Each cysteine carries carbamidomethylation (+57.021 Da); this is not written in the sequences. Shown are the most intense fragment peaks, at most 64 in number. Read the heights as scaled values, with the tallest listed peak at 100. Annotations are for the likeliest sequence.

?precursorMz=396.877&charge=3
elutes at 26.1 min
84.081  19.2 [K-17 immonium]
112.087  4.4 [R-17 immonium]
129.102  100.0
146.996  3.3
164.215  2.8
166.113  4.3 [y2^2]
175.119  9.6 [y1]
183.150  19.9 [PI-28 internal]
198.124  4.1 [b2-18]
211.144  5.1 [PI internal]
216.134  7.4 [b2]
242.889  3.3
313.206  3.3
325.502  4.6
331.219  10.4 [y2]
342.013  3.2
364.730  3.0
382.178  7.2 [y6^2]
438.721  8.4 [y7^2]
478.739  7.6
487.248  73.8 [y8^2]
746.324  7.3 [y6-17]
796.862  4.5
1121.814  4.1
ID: SKPIGEMDRR, probability 0.99
Formula: C48H85N17O16S; Theoretical neutral mass: 1187.6081 Da; Explained intensity: 56%; Bond coverage: 5 of 9; Neutral mass: 1187.609 Da

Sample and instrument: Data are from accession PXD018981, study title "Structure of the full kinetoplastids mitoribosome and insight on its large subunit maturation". Species in the dataset: Leishmania tarentolae and Trypanosoma cruzi cruzi. Protease used: trypsin. What were the spectra measured on? Q Exactive.